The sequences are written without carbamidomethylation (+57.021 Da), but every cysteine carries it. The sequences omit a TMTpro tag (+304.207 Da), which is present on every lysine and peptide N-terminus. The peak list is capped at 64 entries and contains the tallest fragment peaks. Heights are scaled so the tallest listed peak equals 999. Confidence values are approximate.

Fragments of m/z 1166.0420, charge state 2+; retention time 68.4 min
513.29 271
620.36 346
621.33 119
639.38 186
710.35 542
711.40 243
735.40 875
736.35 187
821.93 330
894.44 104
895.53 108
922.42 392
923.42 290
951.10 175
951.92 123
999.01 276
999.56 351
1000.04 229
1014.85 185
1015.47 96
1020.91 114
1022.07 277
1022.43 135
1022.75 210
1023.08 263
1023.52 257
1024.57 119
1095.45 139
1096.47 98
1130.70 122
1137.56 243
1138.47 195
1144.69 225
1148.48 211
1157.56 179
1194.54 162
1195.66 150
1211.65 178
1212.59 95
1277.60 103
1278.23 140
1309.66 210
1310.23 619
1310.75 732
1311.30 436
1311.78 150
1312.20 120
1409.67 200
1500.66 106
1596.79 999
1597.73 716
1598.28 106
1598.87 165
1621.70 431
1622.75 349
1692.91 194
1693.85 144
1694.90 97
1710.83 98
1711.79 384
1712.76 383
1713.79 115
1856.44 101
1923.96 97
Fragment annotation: 620.36 is b3, 621.33 is b3 M+1, 710.35 is y6, 711.40 is y6 M+1, 735.40 is b4, 736.35 is b4 M+1, 922.42 is y8, 923.42 is y8 M+1, 1023.52 is y9, 1024.57 is y9 M+1, 1137.56 is y10, 1138.47 is y10 M+1, 1194.54 is b8, 1195.66 is b8 M+1, 1409.67 is b10, 1596.79 is y14, 1597.73 is y14 M+1, 1621.70 is b12, 1622.75 is b12 M+1, 1711.79 is y15, 1712.76 is y15 M+1
Matches: {"TVDDGCLENTPDTAEFSR": 0.90}
Intensity explained: 47%
Backbone bonds with an ion: 6 of 17
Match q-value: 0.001
Protein: Neuroendocrine protein 7B2 (SCG5, I0FU81)
Protein's organism: Macaca mulatta
Neutral mass: 2330.069 Da

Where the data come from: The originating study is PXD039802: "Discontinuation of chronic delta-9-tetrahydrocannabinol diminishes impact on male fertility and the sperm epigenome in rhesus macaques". The material is from Macaca mulatta. The sample: run type: fraction series; material: seminal fluid; mixed conditions: pre-THC, moderate THC, heavy THC and post-discontinuation samples plus pooled reference. enzyme=trypsin. For these measurements the instrument was Orbitrap Fusion. Fragments were measured at unit resolution, so match them within 0.5 m/z.